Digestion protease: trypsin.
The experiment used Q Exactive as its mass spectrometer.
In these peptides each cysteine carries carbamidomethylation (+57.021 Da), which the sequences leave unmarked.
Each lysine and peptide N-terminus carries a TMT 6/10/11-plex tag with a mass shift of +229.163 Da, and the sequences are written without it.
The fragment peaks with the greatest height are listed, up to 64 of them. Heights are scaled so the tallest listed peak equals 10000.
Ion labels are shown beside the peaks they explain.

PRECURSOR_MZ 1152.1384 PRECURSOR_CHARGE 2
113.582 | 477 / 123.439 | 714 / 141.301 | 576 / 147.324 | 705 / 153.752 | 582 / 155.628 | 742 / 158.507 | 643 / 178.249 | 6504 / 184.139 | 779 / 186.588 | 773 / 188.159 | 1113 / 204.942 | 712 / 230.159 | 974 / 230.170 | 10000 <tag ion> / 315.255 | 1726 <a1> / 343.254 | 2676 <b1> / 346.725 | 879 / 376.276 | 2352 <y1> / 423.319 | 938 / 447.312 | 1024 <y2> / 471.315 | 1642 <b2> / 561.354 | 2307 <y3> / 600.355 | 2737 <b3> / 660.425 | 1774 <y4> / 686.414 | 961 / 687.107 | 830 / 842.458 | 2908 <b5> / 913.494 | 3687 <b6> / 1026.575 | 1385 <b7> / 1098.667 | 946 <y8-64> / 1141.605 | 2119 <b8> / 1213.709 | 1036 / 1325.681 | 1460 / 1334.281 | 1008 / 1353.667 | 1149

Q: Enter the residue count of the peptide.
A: 16 amino acid residues.

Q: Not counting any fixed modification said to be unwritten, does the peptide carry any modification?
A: Yes, this peptide has oxidation on M9.

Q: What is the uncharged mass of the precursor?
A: 2302.262 Da, which is the difference m/z − 1.00728 multiplied by 2.

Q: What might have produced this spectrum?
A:
1. LQEQNAIDM[Oxidation]EIIVNAK (99%)

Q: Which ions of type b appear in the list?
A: b1, b2, b3, b5, b6, b7 and b8.

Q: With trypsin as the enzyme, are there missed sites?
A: No, none.

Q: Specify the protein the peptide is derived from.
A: UTP--glucose-1-phosphate uridylyltransferase (UGP2, Q16851), residues 342 to 357.